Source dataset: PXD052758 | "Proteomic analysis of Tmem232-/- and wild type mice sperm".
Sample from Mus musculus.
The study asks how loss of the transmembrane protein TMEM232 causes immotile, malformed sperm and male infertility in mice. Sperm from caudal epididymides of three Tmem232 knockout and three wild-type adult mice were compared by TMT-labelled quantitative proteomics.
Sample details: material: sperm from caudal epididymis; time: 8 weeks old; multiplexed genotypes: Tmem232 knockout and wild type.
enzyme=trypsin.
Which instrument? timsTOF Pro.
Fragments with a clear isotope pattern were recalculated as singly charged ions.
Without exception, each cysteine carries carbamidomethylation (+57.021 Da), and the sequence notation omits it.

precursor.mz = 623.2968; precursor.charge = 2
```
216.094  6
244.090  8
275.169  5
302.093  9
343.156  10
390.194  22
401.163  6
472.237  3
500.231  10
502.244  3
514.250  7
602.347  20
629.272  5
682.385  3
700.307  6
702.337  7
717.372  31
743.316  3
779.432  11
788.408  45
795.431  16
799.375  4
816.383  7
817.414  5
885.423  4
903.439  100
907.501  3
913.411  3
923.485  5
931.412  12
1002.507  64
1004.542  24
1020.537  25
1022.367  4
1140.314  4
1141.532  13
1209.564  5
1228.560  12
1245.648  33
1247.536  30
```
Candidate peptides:
#1 NEVDADVIN[Deamidated]AGK, very high, 99%
Modifications: deamidation on N9
Calculated mass: 1244.5885 Da
Matched intensity: 55%
Backbone bonds with an ion: 8 of 11
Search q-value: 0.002
Ions assigned:
- 275.169: y3 +AGK
- 390.194: y4 +N[Deamidated]
- 602.347: y6 +VI
- 717.372: y7 +D
- 788.408: y8 +A
- 903.439: y9 +D
- 1002.507: y10 +V
- 244.090: b2 +NE
- 343.156: b3 +V
- 743.316: b7
- 885.423: y9-H2O
- 216.094: a2
- 401.163: internal-VDAD